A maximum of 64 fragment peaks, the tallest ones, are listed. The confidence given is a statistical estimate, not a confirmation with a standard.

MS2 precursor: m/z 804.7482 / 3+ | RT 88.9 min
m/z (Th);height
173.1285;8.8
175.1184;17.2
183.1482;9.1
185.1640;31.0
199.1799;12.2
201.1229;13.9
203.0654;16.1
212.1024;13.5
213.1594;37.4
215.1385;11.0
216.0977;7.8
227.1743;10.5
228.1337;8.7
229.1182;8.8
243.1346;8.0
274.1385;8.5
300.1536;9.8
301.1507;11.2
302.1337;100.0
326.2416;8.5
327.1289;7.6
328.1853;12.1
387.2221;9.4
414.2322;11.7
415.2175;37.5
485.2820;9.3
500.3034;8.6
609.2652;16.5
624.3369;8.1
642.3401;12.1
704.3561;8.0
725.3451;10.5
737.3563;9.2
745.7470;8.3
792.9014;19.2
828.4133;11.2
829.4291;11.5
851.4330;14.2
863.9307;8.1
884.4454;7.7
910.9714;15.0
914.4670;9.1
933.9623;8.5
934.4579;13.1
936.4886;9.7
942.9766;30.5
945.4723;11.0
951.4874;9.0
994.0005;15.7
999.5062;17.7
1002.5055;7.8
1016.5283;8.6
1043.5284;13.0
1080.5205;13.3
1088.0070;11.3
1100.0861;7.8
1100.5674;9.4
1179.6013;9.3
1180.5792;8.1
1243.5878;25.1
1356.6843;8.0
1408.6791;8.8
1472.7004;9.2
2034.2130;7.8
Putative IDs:
- SDVLLGTAALDIYETLKSNNM[+15.9949]K 0.99
Modified residues: oxidation on M21; Elemental formula: C104H174N26O37S; Calculated mass: 2411.2254 Da; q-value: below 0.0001; Taxon: Homo sapiens; Neutral mass: 2411.223 Da; Residues the ladder does not order: S1-D2, L10-D11, T15-L16, S18-K22
Ions assigned: 302.1337 [b3], 415.2175 [b4], 213.1594 [internal-VL], 185.1640 [internal-VL-28], 942.9766 [y17^2+], 1243.5878 [y10], 792.9014 [y13^2+], 999.5062 [y18^2+], 609.2652 [y5], 203.0654 [b2], 910.9714 [y17-64^2+], 201.1229 [internal-LD-28], 1080.5205 [y9], 934.4579 [y8-17], 199.1799 [internal-LL-28], 328.1853 [internal-DVL], 828.4133 [y14^2+], 301.1507 [internal-GTAA], 215.1385 [internal-TL], 227.1743 [internal-LL], 300.1536 [internal-ALD], 387.2221 [a4], 1179.6013 [y10-64], 737.3563 [y6], 914.4670 [y16^2+], 951.4874 [y8], 229.1182 [internal-LD], 1016.5283 [y9-64], 933.9623 [y17-18^2+], 274.1385 [a3], 326.2416 [internal-VLL], 863.9307 [y15^2+], 1356.6843 [y11]

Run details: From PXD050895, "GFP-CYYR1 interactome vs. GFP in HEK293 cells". Sample organism: Homo sapiens. Experimental condition: strain: HEK293; material: cell lysate; extract: GFP-Trap affinity pull-down. Peptides were produced with trypsin as the protease. Peptides were fragmented with HCD and the spectra were recorded on Q Exactive HF-X.